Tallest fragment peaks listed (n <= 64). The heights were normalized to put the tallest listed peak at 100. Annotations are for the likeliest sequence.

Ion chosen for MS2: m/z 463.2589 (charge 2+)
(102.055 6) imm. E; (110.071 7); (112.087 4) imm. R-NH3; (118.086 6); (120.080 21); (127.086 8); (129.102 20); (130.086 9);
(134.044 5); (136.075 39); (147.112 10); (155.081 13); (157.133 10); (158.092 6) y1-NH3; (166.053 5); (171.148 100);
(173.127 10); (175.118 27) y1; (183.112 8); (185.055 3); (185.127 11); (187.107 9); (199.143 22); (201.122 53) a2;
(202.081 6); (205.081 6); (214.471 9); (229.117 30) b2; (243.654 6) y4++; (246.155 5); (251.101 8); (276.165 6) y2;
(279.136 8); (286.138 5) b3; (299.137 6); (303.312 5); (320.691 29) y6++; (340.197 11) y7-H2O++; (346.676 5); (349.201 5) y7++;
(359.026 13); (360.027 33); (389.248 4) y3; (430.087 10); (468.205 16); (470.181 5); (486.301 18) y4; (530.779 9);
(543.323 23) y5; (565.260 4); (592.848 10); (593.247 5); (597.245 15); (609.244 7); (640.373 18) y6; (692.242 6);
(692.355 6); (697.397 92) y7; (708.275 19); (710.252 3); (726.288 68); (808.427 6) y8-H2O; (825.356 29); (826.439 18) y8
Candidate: VEGPGPLTR, 0.99
Modifications: none
Formula: C40H68N12O13
Error: +0.4 ppm
Explained intensity: 37%
Cleavages seen: 8 of 8
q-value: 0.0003
Order taken from the database: none

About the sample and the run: Digested with trypsin. Analysis was carried out on Q Exactive HF.